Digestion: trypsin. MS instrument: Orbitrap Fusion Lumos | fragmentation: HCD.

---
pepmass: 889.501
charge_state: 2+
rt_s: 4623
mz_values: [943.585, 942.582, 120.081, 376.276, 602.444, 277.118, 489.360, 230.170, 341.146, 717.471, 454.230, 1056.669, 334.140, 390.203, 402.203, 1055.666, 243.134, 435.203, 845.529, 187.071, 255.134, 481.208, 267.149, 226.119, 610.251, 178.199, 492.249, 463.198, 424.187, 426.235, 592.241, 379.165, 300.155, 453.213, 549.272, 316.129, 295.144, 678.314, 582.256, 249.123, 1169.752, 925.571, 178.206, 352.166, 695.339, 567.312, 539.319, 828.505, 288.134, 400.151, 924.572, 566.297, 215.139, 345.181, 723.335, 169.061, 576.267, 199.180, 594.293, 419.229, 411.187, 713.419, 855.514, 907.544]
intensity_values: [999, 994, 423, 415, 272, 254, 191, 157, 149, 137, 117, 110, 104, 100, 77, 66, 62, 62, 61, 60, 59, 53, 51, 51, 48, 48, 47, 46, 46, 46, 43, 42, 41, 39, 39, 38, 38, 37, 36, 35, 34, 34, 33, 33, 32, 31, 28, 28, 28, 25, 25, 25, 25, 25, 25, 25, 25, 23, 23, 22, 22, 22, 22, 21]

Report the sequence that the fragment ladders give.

With a charge of 2+, the precursor at m/z 889.501 amounts to 1776.987 Da as a neutral molecule.

y ladder (C-terminus first), start = water + proton (19.018):
y1 376.276: +357.258 = K(+229.16)
y2 489.360: +113.084 = L/I
y3 602.444: +113.084 = L/I
y4 717.471: +115.027 = D
y5 845.529: +128.058 = Q
y6 942.582: +97.053 = P
y7 1055.666: +113.084 = L/I
Gap from the last y ion to MH+: 722.33 = a gap that this step does not resolve

For the b series, read from the N-terminus and start from a proton (1.007):
b ion 187.071: +186.064 = tentatively W, or A + D, or E + G, order unknown
b ion 334.140: +147.069 = F
b ion 481.208: +147.068 = F
b ion 610.251: +129.043 = E
b ion 723.335: +113.084 = L/I

Result: [186.064 Da]FFELLPQDLLK[+229.1629], incomplete where a mass is shown. Mass does not tell L from I, so L stands for either.

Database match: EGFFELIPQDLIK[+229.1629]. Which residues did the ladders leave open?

186.064 Da is EG, whose residues add up to 186.064.
Its calculated mass is 1776.986 Da, and the precursor gives 1776.987.

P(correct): 0.99
Ion assignments:
ion	m/z
Imm-F	120.081
b2-H2O	169.061
b2	187.071
internal EL-CO	215.139
internal PQ	226.119
tag ion	230.170
internal EL	243.134
internal FE-CO	249.123
internal FF-CO	267.149
internal FE	277.118
internal FF	295.144
b3-H2O	316.129
b3	334.140
internal PQD	341.146
internal GFF	352.166
y1	376.276
internal FEL	390.203
internal FFE	424.187
a4	453.213
internal IPQD	454.230
b4-H2O	463.198
b4	481.208
y2	489.360
internal PQDLI	567.312
a5	582.256
b5-H2O	592.241
y3	602.444
b5	610.251
a6	695.339
y4	717.471
b6	723.335
y5-NH3	828.505
y5	845.529
y6-H2O	924.572
y6	942.582
y6+i	943.585
y7	1055.666